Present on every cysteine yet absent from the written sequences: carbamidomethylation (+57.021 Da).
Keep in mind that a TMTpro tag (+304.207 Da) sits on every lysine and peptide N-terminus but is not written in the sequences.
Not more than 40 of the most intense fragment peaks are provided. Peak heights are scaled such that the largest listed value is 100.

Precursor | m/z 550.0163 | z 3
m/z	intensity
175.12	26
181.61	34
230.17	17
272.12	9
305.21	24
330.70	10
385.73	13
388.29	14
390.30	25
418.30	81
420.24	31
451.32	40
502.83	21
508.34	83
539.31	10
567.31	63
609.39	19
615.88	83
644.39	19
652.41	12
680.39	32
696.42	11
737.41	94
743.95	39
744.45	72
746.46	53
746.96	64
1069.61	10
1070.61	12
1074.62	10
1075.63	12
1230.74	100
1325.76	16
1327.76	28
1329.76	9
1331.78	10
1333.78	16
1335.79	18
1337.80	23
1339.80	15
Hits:
- IPELNKVAR (probable, 85%)
- LPELKGNIR (outside chance, 10%)
The evidence is split between these peptides.
Modified residues: only the fixed ones | Formula: C62[13C]14H132N16[15N]4O19 | Theoretical neutral mass: 1647.0329 Da | Mass error: -3.5 ppm | Explained intensity: 31% | Backbone bonds with an ion: 4 of 8 | Protein: Transferrin receptor protein 1 (TFRC, P02786) | Taxon: Homo sapiens | Order taken from the database: P2-E3, L4-K6, V7-A8
Fragment annotation for the leading candidate: 175.12 y1, 305.21 cleaved tag, 390.30 a1, 418.30 b1, 502.83 y6^2, 615.88 y8^2, 644.39 b3, 652.41 b6^2, 1230.74 y8

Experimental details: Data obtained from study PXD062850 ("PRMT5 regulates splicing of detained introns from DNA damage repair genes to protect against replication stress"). Sample species: Homo sapiens. The peptides result from digestion with trypsin. Instrument and fragmentation method: Orbitrap Eclipse, HCD.